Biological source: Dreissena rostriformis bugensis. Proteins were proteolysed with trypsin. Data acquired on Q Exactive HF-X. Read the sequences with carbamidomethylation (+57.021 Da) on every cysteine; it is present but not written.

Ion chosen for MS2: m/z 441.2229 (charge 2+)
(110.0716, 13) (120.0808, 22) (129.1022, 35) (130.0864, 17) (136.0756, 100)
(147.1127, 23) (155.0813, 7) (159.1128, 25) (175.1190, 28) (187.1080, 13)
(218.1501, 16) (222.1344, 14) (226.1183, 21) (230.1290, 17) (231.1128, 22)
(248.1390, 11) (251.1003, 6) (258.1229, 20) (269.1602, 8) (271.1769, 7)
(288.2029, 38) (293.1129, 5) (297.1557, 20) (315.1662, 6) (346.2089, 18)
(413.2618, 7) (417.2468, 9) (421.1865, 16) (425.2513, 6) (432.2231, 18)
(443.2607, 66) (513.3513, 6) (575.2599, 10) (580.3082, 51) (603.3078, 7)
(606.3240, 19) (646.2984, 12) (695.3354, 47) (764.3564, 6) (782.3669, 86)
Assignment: VSDYEIR
Assignment confidence: 0.99
Modifications: none
Calculated monoisotopic mass: 880.4290 Da
Precursor error: +2.5 ppm
Intensity explained: 47%
Bond coverage: 6 of 6
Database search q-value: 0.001
Observed mass: 880.431 Da
Order not shown by the fragments: none
Peaks accounted for:
(110.0716, 13)(n/a) (120.0808, 22)(n/a) (129.1022, 35)(n/a) (130.0864, 17)(n/a) (136.0756, 100)(immonium Y)
(147.1127, 23)(n/a) (155.0813, 7)(n/a) (159.1128, 25)(a2) (175.1190, 28)(y1) (187.1080, 13)(b2)
(218.1501, 16)(n/a) (222.1344, 14)(n/a) (226.1183, 21)(n/a) (230.1290, 17)(n/a) (231.1128, 22)(n/a)
(248.1390, 11)(n/a) (251.1003, 6)(n/a) (258.1229, 20)(n/a) (269.1602, 8)(n/a) (271.1769, 7)(y2-NH3)
(288.2029, 38)(y2) (293.1129, 5)(YE internal) (297.1557, 20)(n/a) (315.1662, 6)(n/a) (346.2089, 18)(n/a)
(413.2618, 7)(n/a) (417.2468, 9)(y3) (421.1865, 16)(n/a) (425.2513, 6)(n/a) (432.2231, 18)(n/a)
(443.2607, 66)(n/a) (513.3513, 6)(n/a) (575.2599, 10)(n/a) (580.3082, 51)(y4) (603.3078, 7)(n/a)
(606.3240, 19)(n/a) (646.2984, 12)(n/a) (695.3354, 47)(y5) (764.3564, 6)(y6-H2O) (782.3669, 86)(y6)